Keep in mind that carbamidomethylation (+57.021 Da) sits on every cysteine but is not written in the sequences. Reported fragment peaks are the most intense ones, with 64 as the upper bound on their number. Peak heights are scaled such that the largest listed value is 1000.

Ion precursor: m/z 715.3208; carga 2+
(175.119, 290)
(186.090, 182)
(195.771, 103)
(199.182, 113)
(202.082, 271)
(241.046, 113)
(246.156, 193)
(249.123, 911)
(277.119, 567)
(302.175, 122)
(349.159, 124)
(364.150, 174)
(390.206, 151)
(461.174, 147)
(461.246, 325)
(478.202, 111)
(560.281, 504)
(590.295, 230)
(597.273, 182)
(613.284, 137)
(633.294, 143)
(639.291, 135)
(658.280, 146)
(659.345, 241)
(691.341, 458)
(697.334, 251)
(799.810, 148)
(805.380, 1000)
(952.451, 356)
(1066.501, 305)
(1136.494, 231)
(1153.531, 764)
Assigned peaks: 175.119 y1 +R, 390.206 y3 +TN, 461.246 y4 +A, 590.295 y5 +Q[+0.9840], 691.341 y6 +T, 805.380 y7 +N, 952.451 y8 +F, 1066.501 y9 +N, 1153.531 y10 +S, 277.119 b2 +FE, 364.150 b3 +S, 478.202 b4 +N, 1136.494 y10-17, 461.174 b4-17, 249.123 a2, 202.082 internal-SN
Peptide: FESNFNTQ[+0.9840]ATNR [fairly confident]
PTMs: deamidation on Q8
Calculated mass: 1428.6270 Da
Intensity explained: 69%
Source protein: Lysozyme C (LYZ, P00698)
Residues: 52-63
Precursor neutral mass: 1428.627 Da
Residues the ladder does not order: F1-E2, T10-N11

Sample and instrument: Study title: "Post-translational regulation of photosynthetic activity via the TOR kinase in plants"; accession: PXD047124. organism=Nicotiana benthamiana. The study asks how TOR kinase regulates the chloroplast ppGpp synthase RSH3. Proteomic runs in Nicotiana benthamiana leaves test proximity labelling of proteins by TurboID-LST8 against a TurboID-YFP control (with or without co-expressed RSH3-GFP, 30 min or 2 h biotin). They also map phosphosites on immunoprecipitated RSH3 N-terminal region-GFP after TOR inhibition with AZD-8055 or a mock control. Protease: trypsin. Instrument: Q Exactive, HCD.